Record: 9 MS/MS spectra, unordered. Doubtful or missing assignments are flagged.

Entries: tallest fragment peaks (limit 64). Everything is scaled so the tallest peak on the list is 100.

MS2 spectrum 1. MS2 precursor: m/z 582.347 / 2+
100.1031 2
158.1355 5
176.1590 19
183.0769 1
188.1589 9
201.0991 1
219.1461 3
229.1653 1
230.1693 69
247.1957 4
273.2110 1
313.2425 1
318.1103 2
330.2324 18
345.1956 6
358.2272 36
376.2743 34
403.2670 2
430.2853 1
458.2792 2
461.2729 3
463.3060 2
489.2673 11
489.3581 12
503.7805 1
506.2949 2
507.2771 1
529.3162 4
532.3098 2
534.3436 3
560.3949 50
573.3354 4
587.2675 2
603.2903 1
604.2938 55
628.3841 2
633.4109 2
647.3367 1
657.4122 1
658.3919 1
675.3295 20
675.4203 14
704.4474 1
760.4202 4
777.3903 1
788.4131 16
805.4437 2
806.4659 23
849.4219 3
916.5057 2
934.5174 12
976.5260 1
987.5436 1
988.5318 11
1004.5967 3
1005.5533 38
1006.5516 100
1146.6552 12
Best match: [TMT6plex]-AGMDALK[TMT6plex]
Conf.: 0.75
Interpreted peaks: intact tag at 230.1693 | a1 at 273.2110 | MDA internal at 318.1103 | a2 at 330.2324 | b2 at 358.2272 | y1 at 376.2743 | a3 at 461.2729 | b3 at 489.2673 | y2 at 489.3581 | y3 at 560.3949 | precursor-H2O²⁺ at 573.3354 | b4 at 604.2938 | a5 at 647.3367 | y4-H2O at 657.4122 | y4-NH3 at 658.3919 | b5 at 675.3295 | y4 at 675.4203 | a6 at 760.4202 | b6 at 788.4131 | y5 at 806.4659

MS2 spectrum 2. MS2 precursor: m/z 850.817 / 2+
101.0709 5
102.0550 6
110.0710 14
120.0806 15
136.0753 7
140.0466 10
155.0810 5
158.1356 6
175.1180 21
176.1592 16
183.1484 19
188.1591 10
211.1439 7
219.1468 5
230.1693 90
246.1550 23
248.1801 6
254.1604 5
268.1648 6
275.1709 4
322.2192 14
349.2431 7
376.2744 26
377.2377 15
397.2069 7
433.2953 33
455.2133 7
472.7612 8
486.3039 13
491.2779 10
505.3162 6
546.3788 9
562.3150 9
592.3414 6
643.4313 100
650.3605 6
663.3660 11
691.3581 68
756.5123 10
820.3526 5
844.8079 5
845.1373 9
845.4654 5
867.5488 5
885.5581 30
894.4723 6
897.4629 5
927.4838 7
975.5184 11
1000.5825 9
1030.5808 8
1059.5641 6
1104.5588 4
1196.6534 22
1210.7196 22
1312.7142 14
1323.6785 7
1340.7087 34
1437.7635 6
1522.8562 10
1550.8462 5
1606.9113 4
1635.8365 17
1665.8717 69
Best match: no peptide assigned

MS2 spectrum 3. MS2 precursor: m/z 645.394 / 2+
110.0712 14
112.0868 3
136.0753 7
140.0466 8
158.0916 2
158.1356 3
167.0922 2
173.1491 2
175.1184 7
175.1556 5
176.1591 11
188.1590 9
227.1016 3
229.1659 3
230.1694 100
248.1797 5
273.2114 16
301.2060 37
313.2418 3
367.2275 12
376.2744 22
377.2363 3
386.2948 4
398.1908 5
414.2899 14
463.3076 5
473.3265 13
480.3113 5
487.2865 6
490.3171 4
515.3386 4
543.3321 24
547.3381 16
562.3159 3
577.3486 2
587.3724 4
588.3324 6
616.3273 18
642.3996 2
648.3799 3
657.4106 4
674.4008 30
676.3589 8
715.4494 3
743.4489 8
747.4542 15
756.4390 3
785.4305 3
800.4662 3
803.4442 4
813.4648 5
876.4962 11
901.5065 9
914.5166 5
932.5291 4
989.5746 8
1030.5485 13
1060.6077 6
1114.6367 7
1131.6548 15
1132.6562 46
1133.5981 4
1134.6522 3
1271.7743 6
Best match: [TMT6plex]-ALETVGNK[TMT6plex]
Conf.: 0.75
Interpreted peaks: intact tag at 230.1694 | a1 at 273.2114 | b1 at 301.2060 | y1 at 376.2744 | a2 at 386.2948 | b2 at 414.2899 | y2 at 490.3171 | a3 at 515.3386 | b3 at 543.3321 | y3 at 547.3381 | a5 at 715.4494 | b5 at 743.4489 | y5 at 747.4542 | b6 at 800.4662 | y6 at 876.4962 | b7 at 914.5166 | y7 at 989.5746

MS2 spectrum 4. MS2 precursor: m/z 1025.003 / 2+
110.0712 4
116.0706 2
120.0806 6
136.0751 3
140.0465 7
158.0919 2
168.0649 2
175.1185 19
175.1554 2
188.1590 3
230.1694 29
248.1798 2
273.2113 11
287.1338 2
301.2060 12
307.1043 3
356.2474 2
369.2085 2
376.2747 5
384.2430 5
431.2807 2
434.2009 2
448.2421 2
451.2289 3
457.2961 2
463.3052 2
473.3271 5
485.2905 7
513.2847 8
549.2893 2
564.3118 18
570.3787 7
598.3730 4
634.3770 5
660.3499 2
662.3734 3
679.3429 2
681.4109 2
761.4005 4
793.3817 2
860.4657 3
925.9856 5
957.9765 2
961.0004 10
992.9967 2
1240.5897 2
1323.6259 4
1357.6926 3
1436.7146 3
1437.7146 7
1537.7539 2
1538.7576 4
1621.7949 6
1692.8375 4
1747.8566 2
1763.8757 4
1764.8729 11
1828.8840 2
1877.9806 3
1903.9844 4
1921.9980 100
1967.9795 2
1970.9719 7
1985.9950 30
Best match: no peptide assigned

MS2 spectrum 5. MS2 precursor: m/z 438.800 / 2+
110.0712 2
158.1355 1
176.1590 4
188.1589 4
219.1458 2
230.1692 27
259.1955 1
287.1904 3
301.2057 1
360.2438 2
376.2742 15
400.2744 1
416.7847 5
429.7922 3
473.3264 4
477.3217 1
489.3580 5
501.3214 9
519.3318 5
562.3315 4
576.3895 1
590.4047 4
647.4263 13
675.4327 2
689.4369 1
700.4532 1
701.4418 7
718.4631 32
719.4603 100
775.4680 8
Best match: no peptide assigned

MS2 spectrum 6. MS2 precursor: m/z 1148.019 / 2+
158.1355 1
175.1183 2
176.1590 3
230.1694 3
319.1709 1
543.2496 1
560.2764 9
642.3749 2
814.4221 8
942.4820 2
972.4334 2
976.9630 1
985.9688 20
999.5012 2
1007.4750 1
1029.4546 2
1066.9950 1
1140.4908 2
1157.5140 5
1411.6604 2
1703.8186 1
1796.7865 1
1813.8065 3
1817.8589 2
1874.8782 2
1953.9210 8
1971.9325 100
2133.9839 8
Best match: unknown

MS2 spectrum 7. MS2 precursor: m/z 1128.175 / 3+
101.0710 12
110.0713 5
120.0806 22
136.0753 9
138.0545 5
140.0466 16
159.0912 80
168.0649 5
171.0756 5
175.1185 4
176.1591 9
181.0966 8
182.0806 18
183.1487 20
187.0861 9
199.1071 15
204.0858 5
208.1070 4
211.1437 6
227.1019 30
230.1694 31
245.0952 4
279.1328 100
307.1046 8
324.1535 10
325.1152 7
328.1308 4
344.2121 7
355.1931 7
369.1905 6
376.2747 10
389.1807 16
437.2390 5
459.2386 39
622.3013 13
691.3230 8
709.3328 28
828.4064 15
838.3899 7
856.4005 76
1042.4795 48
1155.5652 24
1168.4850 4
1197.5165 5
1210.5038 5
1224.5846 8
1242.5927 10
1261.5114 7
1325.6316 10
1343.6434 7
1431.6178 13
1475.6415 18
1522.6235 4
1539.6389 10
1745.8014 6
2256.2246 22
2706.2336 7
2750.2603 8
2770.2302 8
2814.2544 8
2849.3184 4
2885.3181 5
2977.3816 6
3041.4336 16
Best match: unknown

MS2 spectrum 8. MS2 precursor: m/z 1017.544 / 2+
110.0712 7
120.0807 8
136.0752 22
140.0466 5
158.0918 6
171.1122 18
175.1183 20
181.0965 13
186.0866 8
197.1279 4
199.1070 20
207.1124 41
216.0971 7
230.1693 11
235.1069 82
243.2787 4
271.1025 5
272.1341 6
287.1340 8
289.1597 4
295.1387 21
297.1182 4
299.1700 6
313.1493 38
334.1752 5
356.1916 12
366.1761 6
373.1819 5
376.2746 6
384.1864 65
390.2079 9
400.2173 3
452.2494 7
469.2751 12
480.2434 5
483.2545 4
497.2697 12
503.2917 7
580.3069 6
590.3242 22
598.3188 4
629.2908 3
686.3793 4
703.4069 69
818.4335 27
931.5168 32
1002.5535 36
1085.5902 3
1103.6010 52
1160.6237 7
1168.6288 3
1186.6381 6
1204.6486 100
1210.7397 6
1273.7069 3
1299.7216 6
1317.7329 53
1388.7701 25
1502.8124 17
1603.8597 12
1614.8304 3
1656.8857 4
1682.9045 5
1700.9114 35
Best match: no confident match

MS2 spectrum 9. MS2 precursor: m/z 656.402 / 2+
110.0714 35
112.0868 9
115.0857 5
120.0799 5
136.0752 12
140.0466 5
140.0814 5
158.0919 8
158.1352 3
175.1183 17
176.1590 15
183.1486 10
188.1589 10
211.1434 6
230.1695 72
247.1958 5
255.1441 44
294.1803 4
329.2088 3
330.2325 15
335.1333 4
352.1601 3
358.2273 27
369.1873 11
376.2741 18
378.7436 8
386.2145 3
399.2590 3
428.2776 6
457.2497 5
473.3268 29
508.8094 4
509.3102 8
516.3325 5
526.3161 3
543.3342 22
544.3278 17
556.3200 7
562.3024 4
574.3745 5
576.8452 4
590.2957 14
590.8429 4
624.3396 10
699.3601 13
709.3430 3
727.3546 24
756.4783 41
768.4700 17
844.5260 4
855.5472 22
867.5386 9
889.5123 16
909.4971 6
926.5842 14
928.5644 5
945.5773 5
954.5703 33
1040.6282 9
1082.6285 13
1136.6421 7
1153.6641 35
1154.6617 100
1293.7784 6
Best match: [TMT6plex]-QSVLVVANPR
Conf.: 0.99
Mods: a TMT 6/10/11-plex tag on the N-terminus
Matched intensity: 44%
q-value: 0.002
Residues the ladder does not order: L4-V5
Interpreted peaks: immonium R-NH3 at 112.0868 | y1-NH3 at 158.0919 | y1 at 175.1183 | intact tag at 230.1695 | y2-NH3 at 255.1441 | a1 at 330.2325 | b1 at 358.2273 | y3-NH3 at 369.1873 | y3 at 386.2145 | SVLV internal at 399.2590 | y4 at 457.2497 | a3 at 516.3325 | b3-H2O at 526.3161 | b3 at 544.3278 | y5 at 556.3200 | b5 at 756.4783 | y7 at 768.4700 | b6 at 855.5472 | y8 at 867.5386 | b7 at 926.5842 | y9 at 954.5703 | b8 at 1040.6282

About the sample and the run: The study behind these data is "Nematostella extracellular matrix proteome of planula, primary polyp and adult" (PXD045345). Taxonomy: Nematostella vectensis. Proteolysis was carried out with trypsin. What were the spectra measured on? Q Exactive.